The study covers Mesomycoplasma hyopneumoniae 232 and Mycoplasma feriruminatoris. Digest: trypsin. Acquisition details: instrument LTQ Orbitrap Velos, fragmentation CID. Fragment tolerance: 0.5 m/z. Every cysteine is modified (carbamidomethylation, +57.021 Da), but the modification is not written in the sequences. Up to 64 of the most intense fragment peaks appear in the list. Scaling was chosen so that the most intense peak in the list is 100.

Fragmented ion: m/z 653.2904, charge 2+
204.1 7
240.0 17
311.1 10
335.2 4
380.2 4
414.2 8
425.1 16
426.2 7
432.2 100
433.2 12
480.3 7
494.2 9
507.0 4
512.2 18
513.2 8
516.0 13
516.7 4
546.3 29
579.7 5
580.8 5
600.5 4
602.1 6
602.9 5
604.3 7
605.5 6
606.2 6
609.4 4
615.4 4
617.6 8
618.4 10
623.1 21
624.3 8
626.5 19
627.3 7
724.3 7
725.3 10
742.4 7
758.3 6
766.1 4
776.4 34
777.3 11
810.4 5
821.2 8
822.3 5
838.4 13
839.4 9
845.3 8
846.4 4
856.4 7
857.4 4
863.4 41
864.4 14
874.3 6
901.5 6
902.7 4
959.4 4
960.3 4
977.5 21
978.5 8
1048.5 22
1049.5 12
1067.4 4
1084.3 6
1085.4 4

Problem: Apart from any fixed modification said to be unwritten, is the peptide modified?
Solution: No, there is none to report.

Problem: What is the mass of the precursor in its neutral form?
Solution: 1304.566 Da [(m/z − 1.00728) × 2].

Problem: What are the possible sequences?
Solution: EQANSETNPMGK
Probability correct: 0.99

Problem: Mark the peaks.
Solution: y2 = 204.1, y3 = 335.2, y4 = 432.2, y5 = 546.3, y7 = 776.4, y8 = 863.4, y9 = 977.5, y10 = 1048.5, b8 = 874.3, y4-18 = 414.2, y7-18 = 758.3, y9-18 = 959.4, y9-17 = 960.3, y10-18(2+) = 516.0, b2-18 = 240.0, b3-18 = 311.1, b4-18 = 425.1, b5-18 = 512.2, b7-18 = 742.4, b8-18 = 856.4, b10-18 = 1084.3, y4 13C = 433.2, y7 13C = 777.3, y8 13C = 864.4, y9 13C = 978.5, y10 13C = 1049.5